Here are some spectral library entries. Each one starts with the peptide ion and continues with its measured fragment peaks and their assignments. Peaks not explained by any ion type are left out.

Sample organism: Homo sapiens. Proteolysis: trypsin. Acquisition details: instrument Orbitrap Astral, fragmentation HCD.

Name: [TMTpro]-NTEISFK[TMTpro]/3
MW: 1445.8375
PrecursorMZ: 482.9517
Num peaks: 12
120.080 85 Imm-F
305.212 25 whole tag
419.255 25 b1
451.318 99 y1
520.309 49 b2
598.387 34 y2
621.349 17 a3
649.349 100 b3
685.415 44 y3
762.429 34 b4
831.447 25 b5-H2O
849.459 15 b5
Conf.: 99%